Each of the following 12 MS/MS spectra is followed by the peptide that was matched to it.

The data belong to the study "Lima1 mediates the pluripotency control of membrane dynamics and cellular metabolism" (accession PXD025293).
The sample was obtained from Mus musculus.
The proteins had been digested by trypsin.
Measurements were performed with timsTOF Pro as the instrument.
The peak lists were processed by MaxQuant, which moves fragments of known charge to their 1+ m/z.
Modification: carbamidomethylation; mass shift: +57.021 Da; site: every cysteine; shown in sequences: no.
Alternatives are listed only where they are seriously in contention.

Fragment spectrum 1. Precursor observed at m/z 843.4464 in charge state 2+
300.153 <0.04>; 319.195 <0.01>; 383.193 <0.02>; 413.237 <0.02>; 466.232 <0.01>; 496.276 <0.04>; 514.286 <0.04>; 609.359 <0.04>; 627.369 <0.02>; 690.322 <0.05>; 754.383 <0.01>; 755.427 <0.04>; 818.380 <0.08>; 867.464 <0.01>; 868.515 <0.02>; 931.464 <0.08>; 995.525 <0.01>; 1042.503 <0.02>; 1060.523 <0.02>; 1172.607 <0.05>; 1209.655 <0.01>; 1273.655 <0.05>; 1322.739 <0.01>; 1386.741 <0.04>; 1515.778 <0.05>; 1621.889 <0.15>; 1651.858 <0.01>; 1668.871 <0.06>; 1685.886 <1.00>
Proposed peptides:
- GIELTLQIQSHM(ox)ATK (confident, 99%)
Mods: oxidation on M12
Precursor error: -2.1 ppm
Protein: Serine hydroxymethyltransferase, cytosolic (Shmt1, P50431)
Taxon: Mus musculus
Order not shown by the fragments: G1-I2, S10-H11, A13-K15
Assignments: parent = 1685.886, y7 = 818.380, y8 = 931.464, y13 = 1515.778, y10 = 1172.607, y6 = 690.322, y11 = 1273.655, b7 = 755.427, b5 = 514.286, b6-H2O = 609.359, y12 = 1386.741, b5-H2O = 496.276, b3 = 300.153, b6 = 627.369, b8 = 868.515, b4 = 413.237, y9-NH3 = 1042.503, y7-CH4SO = 754.383, y11-CH4SO = 1209.655, y8-CH4SO = 867.464, y4 = 466.232, y9-CH4SO = 995.525, y12-CH4SO = 1322.739, y3 = 319.195

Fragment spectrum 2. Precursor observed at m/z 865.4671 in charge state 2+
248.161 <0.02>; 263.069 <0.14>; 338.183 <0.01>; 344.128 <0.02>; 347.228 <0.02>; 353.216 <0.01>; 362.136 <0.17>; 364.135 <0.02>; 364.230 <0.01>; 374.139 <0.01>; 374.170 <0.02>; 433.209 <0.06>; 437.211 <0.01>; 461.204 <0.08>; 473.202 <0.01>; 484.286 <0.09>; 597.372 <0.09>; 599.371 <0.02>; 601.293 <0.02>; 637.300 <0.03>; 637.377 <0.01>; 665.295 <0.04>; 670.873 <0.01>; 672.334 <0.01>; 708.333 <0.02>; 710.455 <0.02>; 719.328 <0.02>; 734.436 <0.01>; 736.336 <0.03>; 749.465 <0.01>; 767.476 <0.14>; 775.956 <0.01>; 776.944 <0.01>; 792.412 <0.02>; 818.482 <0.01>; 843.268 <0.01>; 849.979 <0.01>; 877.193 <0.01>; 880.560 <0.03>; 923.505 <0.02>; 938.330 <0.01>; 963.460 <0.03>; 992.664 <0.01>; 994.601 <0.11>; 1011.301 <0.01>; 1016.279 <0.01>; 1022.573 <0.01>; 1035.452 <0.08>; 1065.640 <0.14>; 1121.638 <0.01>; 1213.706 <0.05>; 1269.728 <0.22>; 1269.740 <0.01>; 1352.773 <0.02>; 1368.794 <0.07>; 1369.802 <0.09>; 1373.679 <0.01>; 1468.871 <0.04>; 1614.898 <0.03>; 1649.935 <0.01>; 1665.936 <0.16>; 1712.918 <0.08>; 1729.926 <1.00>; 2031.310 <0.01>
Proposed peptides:
- DM(ox)VVGFANLGILHVTK (confident, 99%)
Mods: oxidation on M2
Precursor error: -2.1 ppm
Protein: Nuclear factor NF-kappa-B p105 subunit (Nfkb1, P25799)
Taxon: Mus musculus
Order not shown by the fragments: G5-F6
Assignments: parent = 1729.926, y12 = 1269.728, b3 = 362.136, y7 = 767.476, y10 = 1065.640, b2 = 263.069, y9 = 994.601, y5 = 597.372, y4 = 484.286, y13 iso1 = 1369.802, b4 = 461.204, y13 = 1368.794, a4 = 433.209, b6 = 665.295, b7 = 736.336, y8 = 880.560, b9 = 963.460, y15 = 1614.898, a6 = 637.300, b6-CH4SO = 601.293, b3-H2O = 344.128, a7 = 708.333, b15++ = 792.412, y2 = 248.161, y6 = 710.455, y3 = 347.228, int(HVT) = 338.183, y14++ = 734.436, y7-H2O = 749.465, b7-CH4SO = 672.334

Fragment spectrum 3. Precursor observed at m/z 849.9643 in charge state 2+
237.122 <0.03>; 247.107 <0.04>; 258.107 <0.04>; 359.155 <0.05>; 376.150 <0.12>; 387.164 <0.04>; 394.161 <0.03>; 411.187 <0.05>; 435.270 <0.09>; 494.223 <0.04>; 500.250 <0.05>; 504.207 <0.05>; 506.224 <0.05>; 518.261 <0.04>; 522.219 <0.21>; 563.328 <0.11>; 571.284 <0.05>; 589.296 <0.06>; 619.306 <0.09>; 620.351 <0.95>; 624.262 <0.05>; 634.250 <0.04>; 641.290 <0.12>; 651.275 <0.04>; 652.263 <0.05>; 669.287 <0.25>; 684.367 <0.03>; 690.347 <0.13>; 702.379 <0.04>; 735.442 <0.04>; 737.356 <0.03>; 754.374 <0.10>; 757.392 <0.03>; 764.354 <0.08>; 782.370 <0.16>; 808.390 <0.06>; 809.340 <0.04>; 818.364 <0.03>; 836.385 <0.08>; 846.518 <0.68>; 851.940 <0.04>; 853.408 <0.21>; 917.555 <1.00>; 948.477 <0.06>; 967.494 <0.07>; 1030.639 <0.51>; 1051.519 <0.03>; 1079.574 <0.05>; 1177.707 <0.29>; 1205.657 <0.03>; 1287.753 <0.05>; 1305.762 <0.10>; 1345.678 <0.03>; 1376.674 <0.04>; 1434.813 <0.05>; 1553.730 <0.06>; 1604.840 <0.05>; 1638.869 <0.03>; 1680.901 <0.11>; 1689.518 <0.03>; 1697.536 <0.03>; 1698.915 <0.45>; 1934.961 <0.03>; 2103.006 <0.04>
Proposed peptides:
- YTEQFLALIGQFIR (confident, 99%)
Mods: none
Precursor error: -0.0 ppm
Protein: WASH complex subunit 5 (Washc5, Q8C2E7)
Taxon: Mus musculus
Order not shown by the fragments: Y1-T2, F12-R14
Assignments: y8 = 917.555, y5 = 620.351, y7 = 846.518, y9 = 1030.639, parent = 1698.915, y10 = 1177.707, b5 = 669.287, b7 = 853.408, b4 = 522.219, b6 = 782.370, a5 = 641.290, b3-H2O = 376.150, y4 = 563.328, y11 = 1305.762, a6 = 754.374, y3 = 435.270, b7-NH3 = 836.385, b6-H2O = 764.354, b8-H2O = 948.477, int(TEQ) = 359.155, b4-H2O = 504.207, int(TEQF) = 506.224, b5-NH3 = 652.263, b9 = 1079.574, y12 = 1434.813, b5-H2O = 651.275, int(EQ) = 258.107, int(EQFL) = 518.261, a4 = 494.223, b2-H2O = 247.107, a2 = 237.122, b3 = 394.161

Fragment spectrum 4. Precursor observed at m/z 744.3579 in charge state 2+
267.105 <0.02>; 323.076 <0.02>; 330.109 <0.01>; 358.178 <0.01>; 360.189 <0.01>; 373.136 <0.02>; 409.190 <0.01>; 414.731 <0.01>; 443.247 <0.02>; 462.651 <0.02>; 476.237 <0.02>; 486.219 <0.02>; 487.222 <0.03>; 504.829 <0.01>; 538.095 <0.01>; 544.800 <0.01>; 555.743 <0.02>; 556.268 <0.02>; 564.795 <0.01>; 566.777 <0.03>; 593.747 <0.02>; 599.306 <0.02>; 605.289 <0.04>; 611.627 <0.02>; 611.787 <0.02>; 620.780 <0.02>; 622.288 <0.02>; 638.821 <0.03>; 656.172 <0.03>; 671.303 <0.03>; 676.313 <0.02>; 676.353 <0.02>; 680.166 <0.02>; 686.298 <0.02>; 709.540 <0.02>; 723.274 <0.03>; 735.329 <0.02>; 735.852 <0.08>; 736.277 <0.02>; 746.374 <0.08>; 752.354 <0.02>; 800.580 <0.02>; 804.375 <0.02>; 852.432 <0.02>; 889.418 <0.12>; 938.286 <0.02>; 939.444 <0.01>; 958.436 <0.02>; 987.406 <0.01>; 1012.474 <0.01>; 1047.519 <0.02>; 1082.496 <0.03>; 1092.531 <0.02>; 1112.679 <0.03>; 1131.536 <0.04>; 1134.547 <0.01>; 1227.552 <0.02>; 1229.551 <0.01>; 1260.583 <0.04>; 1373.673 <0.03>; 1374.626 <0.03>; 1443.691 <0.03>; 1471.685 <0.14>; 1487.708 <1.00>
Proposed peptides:
- INEEIHFESQNK (confident, 99%)
Mods: none
Precursor error: -2.7 ppm
Protein: Biorientation of chromosomes in cell division protein 1-like 1 (Bod1l, E9Q6J5)
Taxon: Mus musculus
Order not shown by the fragments: S9-Q10
Assignments: parent = 1487.708, y7 = 889.418, parent-NH3++ = 735.852, y10 = 1260.583, y9 = 1131.536, y5 = 605.289, y11 = 1374.626, b9-NH3 = 1082.496, b11++ = 671.303, y6 = 752.354, y10-NH3++ = 622.288, b4 = 486.219, b10 = 1227.552, y6-NH3 = 735.329, b5 = 599.306, int(NEE) = 373.136, y4 = 476.237, b8 = 1012.474

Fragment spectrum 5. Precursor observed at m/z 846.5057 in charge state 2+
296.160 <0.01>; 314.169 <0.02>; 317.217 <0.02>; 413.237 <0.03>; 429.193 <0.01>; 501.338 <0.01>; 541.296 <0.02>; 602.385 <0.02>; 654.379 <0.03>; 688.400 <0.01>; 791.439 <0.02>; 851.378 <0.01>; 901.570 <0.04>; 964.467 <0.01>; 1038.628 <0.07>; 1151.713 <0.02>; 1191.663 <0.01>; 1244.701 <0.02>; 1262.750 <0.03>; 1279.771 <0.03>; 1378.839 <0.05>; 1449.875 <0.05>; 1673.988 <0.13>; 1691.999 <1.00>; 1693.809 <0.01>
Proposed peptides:
- EIAVQIHSVITAIGIK (confident, 99%)
Mods: none
Precursor error: -0.8 ppm
Order not shown by the fragments: E1-I2, S8-I10, A12-I13, G14-K16
Assignments: parent = 1691.999, y10 = 1038.628, y13 = 1378.839, y14 = 1449.875, y9 = 901.570, b6 = 654.379, b4 = 413.237, y12-NH3 = 1262.750, y12 = 1279.771, y6 = 602.385, b5 = 541.296, b3 = 314.169, b12-H2O = 1244.701, b7 = 791.439, y11 = 1151.713, y3 = 317.217, b3-H2O = 296.160, b13++ = 688.400, b11 = 1191.663, y5 = 501.338

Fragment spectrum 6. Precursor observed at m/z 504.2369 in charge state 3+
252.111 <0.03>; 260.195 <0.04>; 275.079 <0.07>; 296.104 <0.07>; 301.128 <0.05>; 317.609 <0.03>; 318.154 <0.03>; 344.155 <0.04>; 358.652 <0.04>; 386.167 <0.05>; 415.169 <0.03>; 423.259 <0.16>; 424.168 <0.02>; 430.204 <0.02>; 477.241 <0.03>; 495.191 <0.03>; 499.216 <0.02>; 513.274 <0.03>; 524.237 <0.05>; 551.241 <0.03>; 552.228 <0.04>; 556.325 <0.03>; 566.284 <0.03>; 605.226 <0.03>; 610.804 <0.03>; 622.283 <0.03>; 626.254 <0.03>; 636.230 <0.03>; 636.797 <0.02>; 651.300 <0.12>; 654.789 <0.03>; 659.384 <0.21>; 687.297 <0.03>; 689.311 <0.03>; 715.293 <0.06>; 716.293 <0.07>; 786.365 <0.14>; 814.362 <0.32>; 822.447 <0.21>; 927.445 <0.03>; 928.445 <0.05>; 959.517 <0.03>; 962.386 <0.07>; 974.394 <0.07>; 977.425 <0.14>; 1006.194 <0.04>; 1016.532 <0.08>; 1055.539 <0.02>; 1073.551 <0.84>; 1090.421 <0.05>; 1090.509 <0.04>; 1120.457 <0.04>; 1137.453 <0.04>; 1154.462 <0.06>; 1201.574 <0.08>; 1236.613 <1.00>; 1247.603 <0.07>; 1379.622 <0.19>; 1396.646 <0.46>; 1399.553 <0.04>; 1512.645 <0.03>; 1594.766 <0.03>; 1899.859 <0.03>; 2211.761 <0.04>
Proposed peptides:
- GGCYGGHYHVYIK (confident, 99%)
Mods: only the fixed ones
Precursor error: +4.3 ppm
Protein: Ubiquitin carboxyl-terminal hydrolase 40 (Usp40, Q8BWR4)
Taxon: Mus musculus
Order not shown by the fragments: I12-K13
Assignments: y10 = 1236.613, y9 = 1073.551, y11 = 1396.646, y5 = 659.384, y6 = 822.447, y11-NH3 = 1379.622, y3 = 423.259, y8 = 1016.532, b3 = 275.079, int(HY) = 301.128, y2 = 260.195, b9++ = 495.191, int(GGH) = 252.111, y7 = 959.517, int(YGGH) = 415.169, b11++ = 626.254

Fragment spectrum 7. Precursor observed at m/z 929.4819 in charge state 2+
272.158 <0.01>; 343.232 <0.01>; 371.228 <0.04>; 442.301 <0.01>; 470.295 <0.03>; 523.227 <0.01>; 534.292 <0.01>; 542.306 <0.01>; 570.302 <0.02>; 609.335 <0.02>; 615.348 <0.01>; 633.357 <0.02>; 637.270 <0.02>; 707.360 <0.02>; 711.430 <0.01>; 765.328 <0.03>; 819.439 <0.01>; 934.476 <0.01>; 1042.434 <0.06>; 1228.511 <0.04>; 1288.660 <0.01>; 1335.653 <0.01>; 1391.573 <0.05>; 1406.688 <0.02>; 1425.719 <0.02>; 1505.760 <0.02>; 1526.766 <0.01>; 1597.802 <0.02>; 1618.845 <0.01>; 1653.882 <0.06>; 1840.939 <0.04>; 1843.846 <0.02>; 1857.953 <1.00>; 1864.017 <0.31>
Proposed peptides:
- FLATHHNLSLDIFSSR (probable, 90%)
Mods: none
Precursor error: -2.2 ppm
Order not shown by the fragments: F1-L2, N7-D11, I12-R16
Assignments: parent = 1857.953, y12 = 1425.719, y14 = 1597.802, y5 = 609.335, b5 = 570.302, b6 = 707.360, y11 = 1288.660, y7-H2O = 819.439, a5 = 542.306, y13 = 1526.766

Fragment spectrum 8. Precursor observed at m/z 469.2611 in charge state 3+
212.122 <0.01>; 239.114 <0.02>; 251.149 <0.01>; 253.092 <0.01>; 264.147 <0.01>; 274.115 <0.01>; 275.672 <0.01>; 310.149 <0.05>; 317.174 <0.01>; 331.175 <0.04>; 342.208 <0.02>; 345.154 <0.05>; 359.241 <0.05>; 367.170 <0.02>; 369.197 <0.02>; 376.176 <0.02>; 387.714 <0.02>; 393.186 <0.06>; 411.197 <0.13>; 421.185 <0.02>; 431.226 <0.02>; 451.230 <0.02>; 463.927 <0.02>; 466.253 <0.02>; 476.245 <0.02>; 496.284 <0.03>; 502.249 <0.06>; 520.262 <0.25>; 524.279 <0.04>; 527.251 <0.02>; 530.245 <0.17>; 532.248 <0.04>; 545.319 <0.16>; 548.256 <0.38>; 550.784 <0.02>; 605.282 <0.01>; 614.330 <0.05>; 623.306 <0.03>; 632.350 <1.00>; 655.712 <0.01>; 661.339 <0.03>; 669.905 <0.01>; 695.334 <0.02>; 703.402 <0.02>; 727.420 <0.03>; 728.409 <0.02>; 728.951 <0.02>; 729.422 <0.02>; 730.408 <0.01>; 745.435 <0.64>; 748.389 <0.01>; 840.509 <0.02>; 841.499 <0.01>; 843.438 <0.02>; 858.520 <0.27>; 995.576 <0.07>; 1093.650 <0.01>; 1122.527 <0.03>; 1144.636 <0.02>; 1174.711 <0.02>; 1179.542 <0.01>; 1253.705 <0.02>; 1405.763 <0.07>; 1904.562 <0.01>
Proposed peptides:
- HTATHLLSWALR (confident, 99%)
Mods: none
Precursor error: -0.8 ppm
Protein: Alanine--tRNA ligase, mitochondrial (Aars2, Q14CH7)
Taxon: Mus musculus
Order not shown by the fragments: H1-T2, A10-R12
Assignments: y5 = 632.350, y6 = 745.435, b5 = 548.256, y7 = 858.520, a5 = 520.262, b5-H2O = 530.245, y4 = 545.319, b4 = 411.197, parent = 1405.763, y8 = 995.576, b4-H2O = 393.186, b3 = 310.149, int(SWA) = 345.154, y3 = 359.241, y5-H2O = 614.330, b9++ = 524.279, b6++ = 331.175, y6-H2O = 727.420, b6 = 661.339, b8-H2O = 843.438, b2 = 239.114, b7++ = 387.714, y3-NH3 = 342.208, b8++ = 431.226, y7-H2O = 840.509, b10-H2O++ = 550.784, y6-NH3 = 728.409, y7-NH3 = 841.499, int(HL) = 251.149

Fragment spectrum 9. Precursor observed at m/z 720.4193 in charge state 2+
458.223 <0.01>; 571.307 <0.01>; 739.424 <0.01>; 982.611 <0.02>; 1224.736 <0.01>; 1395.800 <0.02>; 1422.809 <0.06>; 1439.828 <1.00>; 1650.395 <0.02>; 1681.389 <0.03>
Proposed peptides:
- NTLELITVRPQR (probable, 90%)
Mods: none
Precursor error: -1.1 ppm
Protein: Anillin (Anln, Q8K298)
Taxon: Mus musculus
Order not shown by the fragments: N1-T2, L3-E4, I6-R12
Assignments: parent = 1439.828, y8 = 982.611, y10 = 1224.736, y6-NH3 = 739.424, b4 = 458.223, b5 = 571.307

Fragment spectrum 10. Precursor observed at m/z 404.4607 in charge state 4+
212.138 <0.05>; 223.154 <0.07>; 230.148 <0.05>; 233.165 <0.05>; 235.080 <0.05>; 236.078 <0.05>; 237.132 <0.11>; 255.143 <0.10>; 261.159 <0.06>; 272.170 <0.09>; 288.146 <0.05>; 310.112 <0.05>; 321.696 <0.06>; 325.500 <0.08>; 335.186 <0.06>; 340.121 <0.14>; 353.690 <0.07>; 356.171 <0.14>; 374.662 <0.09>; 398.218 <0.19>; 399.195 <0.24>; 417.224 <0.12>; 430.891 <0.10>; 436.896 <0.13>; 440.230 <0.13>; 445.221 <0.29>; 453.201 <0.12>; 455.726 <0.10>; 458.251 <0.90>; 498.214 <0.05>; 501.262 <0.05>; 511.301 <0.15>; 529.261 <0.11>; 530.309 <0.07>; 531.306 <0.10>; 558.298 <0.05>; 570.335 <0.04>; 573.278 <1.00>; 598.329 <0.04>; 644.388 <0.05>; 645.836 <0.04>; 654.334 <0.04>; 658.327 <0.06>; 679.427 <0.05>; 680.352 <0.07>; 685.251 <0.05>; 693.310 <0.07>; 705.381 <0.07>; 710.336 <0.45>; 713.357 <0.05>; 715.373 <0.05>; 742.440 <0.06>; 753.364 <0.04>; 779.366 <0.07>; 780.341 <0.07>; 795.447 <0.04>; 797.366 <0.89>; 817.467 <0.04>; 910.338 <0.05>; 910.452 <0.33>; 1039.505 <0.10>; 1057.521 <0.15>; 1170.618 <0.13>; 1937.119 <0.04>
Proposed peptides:
- (pyro)-QPVHIFLSHDWPR (confident, 99%)
Mods: cyclisation to pyroglutamate on the N-terminus
Precursor error: +2.1 ppm
Protein: Lariat debranching enzyme (Dbr1, Q923B1)
Taxon: Mus musculus
Order not shown by the fragments: Q1-V3, P12-R13
Assignments: y4 = 573.278, y3 = 458.251, y6 = 797.366, y5 = 710.336, y7 = 910.452, b4 = 445.221, y6++ = 399.195, int(HIF) = 398.218, y8 = 1057.521, int(HIFL) = 511.301, y9 = 1170.618, a4 = 417.224, y8++ = 529.261, y2-NH3 = 255.143, y7++ = 455.726, y8-H2O = 1039.505, y2 = 272.170, y5-NH3 = 693.310, y6-NH3 = 780.341, a5 = 530.309, y6-H2O = 779.366, b6 = 705.381, int(IF) = 261.159, b5 = 558.298, int(IF-CO) = 233.165, y10++ = 654.334

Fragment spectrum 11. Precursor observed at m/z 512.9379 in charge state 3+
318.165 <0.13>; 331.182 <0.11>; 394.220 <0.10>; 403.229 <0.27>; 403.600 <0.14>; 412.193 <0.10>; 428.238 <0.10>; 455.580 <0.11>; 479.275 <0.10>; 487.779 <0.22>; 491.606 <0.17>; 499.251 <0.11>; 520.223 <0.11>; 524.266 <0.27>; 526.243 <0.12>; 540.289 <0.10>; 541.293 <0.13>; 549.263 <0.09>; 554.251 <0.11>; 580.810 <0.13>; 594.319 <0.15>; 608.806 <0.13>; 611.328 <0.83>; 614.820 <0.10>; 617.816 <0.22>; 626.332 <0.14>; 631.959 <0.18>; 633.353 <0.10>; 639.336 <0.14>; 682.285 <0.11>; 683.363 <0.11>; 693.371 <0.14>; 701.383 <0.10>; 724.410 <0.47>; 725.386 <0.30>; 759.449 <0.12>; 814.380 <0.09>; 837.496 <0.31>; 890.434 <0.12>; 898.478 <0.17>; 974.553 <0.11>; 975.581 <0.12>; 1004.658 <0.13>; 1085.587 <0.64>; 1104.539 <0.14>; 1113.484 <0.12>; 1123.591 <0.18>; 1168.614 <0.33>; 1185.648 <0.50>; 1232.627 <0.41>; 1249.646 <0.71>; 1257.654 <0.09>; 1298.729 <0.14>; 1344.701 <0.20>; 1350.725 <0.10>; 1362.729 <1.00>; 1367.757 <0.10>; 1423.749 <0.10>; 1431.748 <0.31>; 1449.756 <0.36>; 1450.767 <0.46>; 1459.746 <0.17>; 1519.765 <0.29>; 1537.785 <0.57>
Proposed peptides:
- SSLM(ox)QHLLAHAQGK (confident, 99%)
Mods: oxidation on M4
Precursor error: +2.6 ppm
Protein: Zinc finger and SCAN domain-containing protein 10 (Zscan10, Q3URR7)
Taxon: Mus musculus
Order not shown by the fragments: M4-Q5, A11-K14
Assignments: y12 = 1362.729, y6 = 611.328, y11 = 1249.646, y10-NH3 = 1085.587, y11-CH4SO = 1185.648, y7 = 724.410, y13 iso1 = 1450.767, y11-NH3 = 1232.627, y13 = 1449.756, y8 = 837.496, y13-H2O = 1431.748, y13++ = 725.386, y4 = 403.229, y9++ = 487.779, parent-CH4SO+++ = 491.606, y12-CH4SO = 1298.729, int(LM(ox)QH) = 526.243, b5-CH4SO = 499.251, y9 = 974.553, y5 = 540.289

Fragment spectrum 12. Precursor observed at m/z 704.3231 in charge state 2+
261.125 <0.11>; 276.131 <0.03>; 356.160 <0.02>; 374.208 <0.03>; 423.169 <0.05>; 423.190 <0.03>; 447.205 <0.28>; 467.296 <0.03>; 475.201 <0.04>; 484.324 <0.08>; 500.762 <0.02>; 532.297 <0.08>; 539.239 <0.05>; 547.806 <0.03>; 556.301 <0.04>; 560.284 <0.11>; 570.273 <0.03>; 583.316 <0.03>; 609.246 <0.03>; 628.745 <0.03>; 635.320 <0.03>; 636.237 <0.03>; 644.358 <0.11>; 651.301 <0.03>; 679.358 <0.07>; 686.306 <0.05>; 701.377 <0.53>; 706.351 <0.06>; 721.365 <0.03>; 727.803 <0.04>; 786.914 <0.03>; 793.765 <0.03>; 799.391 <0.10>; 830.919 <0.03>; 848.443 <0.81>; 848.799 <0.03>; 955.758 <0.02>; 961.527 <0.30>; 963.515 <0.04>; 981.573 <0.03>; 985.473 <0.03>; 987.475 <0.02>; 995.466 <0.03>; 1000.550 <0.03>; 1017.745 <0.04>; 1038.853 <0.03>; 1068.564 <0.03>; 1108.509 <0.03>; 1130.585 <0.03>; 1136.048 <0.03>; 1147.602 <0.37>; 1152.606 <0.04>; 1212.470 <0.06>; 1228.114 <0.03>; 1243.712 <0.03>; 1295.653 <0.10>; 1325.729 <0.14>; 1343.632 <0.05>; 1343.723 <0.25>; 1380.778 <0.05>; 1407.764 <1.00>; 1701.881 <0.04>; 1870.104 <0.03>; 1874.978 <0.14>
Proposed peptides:
- FGAM(ox)WLFFGCR (probable, 90%)
Mods: oxidation on M4
Precursor error: +3.7 ppm
Protein: Methionine synthase reductase (Mtrr, Q8C1A3)
Taxon: Mus musculus
Order not shown by the fragments: F1-A3, F8-R11
Assignments: y6 = 799.391, y5 = 686.306, y4 = 539.239, b4 = 423.169, b3 = 276.131, y7 = 985.473, b5 = 609.246